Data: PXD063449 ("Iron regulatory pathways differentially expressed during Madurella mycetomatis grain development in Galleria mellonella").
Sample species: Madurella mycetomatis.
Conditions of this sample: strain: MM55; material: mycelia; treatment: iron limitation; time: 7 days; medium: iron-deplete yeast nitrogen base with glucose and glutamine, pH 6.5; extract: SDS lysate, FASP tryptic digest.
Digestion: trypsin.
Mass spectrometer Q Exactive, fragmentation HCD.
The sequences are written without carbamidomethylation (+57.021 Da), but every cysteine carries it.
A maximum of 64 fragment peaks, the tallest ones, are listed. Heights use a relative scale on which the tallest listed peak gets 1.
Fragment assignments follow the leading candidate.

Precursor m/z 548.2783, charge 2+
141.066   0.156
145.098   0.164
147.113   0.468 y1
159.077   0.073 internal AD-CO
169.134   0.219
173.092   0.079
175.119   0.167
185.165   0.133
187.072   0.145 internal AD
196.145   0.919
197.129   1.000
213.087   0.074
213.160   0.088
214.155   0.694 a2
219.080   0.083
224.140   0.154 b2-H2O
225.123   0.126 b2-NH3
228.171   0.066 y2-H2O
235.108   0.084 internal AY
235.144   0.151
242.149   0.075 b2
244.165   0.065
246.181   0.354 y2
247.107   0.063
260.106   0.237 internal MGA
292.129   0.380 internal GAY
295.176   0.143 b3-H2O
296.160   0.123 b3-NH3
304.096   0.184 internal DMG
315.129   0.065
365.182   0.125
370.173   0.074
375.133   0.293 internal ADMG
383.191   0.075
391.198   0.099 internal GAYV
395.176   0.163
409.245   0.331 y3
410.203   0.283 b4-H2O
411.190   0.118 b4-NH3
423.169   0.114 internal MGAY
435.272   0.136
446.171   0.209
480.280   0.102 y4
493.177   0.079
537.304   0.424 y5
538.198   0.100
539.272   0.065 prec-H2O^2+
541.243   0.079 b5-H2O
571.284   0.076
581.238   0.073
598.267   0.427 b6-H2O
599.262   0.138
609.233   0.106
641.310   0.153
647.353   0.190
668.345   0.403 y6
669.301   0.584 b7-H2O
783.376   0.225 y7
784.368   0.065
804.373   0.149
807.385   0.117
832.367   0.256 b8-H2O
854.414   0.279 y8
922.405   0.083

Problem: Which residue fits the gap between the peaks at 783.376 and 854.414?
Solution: The difference is 71.038, which corresponds to alanine (A), residue mass 71.037.

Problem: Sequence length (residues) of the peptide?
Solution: The peptide is 10 residues long.

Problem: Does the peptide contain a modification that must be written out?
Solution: No modifications to list.

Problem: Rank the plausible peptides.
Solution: QIADMGAYVK [0.99]

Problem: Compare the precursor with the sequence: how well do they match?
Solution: Theoretical m/z = 548.2788, thus error = -0.9 ppm.

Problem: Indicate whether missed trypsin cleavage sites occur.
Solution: Zero.

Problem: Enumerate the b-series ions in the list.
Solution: b2.